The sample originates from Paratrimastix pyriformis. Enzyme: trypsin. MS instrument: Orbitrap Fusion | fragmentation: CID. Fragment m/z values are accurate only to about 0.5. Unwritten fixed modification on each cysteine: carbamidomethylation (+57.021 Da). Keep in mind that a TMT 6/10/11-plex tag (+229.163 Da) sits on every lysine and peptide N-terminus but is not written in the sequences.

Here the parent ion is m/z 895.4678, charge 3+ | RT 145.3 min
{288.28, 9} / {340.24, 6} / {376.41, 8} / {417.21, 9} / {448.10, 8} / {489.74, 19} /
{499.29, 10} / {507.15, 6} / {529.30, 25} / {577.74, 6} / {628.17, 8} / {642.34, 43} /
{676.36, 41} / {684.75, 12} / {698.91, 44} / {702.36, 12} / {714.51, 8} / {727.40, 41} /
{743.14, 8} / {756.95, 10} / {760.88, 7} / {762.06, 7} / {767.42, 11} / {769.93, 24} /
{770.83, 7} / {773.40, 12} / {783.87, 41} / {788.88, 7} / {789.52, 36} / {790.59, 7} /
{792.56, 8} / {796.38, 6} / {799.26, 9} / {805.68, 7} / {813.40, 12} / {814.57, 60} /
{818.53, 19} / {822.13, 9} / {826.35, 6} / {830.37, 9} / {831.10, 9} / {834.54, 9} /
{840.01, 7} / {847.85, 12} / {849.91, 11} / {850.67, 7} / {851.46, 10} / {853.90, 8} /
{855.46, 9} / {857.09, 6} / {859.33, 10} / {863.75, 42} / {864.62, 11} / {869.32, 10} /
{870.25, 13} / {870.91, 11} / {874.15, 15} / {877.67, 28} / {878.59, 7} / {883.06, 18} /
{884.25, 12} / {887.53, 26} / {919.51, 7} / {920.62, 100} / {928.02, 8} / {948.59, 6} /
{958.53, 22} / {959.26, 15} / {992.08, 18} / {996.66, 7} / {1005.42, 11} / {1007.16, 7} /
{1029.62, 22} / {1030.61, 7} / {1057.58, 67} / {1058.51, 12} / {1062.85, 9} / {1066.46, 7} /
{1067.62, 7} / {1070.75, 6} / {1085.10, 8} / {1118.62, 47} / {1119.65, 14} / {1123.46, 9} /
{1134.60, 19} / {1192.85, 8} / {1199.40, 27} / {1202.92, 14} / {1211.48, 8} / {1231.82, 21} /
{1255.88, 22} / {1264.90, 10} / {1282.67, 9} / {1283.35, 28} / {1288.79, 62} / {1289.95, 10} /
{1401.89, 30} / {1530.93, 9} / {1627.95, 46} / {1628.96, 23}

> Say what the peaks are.
288.28 -> y2, 417.21 -> y3, 499.29 -> y4-17, 529.30 -> b7^2 or b3-18, 642.34 -> b9^2, 676.36 -> b4, 698.91 -> b10^2, 702.36 -> y5, 727.40 -> b11^2, 783.87 -> b12^2, 789.52 -> b5, 790.59 -> b5 isotope, 805.68 -> y14-18^2, 813.40 -> y6-17, 814.57 -> y14^2, 830.37 -> y6, 863.75 -> b13^2, 883.06 -> y15^2, 887.53 -> y7, 920.62 -> b6, 928.02 -> b15^2, 948.59 -> y16^2, 958.53 -> y8, 992.08 -> b16^2, 1005.42 -> y17^2, 1029.62 -> a7, 1057.58 -> b7, 1058.51 -> b7 isotope, 1085.10 -> b17^2, 1118.62 -> y9, 1119.65 -> y9 isotope, 1134.60 -> b18^2, 1192.85 -> y20^2, 1199.40 -> b19^2, 1231.82 -> y10, 1255.88 -> b20^2, 1288.79 -> y11, 1289.95 -> y11 isotope, 1401.89 -> y12, 1530.93 -> y13, 1627.95 -> y14, 1628.96 -> y14 isotope

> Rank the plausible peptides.
AFVEIMHPELGLCAGQWVEIR
Confidence: 0.99

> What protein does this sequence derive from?
E3 ubiquitin-protein ligase HERC2 (PAPYR_6903, A0ABQ8UH86), residues 2746 to 2766.

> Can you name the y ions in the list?
y2, y3, y5, y6, y7, y8, y9, y10, y11, y12, y13, y14, y15, y16, y17 and y20.